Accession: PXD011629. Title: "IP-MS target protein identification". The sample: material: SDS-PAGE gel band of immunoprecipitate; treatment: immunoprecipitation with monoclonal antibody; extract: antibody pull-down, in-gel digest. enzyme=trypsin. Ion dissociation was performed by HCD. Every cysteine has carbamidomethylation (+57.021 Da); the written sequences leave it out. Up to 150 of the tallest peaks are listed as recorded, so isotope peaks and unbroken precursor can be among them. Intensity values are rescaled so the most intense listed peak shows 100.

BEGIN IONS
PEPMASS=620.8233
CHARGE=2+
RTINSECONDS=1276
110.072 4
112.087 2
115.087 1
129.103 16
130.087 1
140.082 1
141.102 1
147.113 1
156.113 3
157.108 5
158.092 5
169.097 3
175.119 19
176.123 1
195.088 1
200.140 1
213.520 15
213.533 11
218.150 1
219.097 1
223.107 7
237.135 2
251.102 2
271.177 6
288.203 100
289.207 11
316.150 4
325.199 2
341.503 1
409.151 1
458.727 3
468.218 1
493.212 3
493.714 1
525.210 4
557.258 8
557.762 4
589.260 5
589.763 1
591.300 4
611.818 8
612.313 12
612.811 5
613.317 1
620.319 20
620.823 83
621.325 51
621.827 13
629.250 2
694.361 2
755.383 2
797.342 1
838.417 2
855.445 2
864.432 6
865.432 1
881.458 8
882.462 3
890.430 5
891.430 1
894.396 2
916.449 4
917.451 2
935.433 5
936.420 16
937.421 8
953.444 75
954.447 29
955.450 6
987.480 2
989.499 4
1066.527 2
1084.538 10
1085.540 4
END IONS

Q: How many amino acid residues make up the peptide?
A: Peptide length = 13 residues.

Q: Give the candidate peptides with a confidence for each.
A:
  RPAPSGGASGDLR, 99%

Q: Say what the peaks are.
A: 288.203 [y(2)]; 620.823 [precursor²⁺]; 953.444 [b(11)]; 621.325 [precursor²⁺+i]; 954.447 [b(11)+i]; 175.119 [y(1)]; 936.420 [b(11)-NH3]; 621.827 [precursor²⁺+2i]; 612.313 [precursor-NH3²⁺]; 289.207 [y(2)+i]; 1084.538 [y(12)]; 937.421 [b(11)-NH3+i]; 611.818 [precursor-H2O²⁺]; 955.450 [b(11)+2i]; 271.177 [y(2)-NH3]; 612.811 [precursor-NH3²⁺+i]; 158.092 [y(1)-NH3]; 157.108 [y(1)-H2O]; 935.433 [b(11)-H2O]; 1085.540 [y(12)+i]; 916.449 [y(10)]; 458.727 [y(10)²⁺]; 169.097 [PA internal]; 838.417 [b(10)]; 1066.527 [b(12)]; 694.361 [b(8)]; 325.199 [b(3)]; 112.087 [imm R-NH3]; 237.135 [b(2)-NH3]; 917.451 [y(10)+i]; 987.480 [y(11)]; 468.218 [b(11)-H2O²⁺]; 613.317 [precursor-NH3²⁺+2i]; 141.102 [PA-CO internal]; 176.123 [y(1)+i]

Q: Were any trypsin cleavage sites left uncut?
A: No site was missed.

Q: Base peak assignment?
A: Assignment for m/z 288.203: y(2), i.e. the last 2 residues (LR), charge 1+.

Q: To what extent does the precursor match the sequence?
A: Error 0.0 ppm vs. calculated m/z 620.8233.

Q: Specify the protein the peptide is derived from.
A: mRNA decay activator protein ZFP36L2 (ZFP36L2, P47974, Homo sapiens), residues 222 to 234.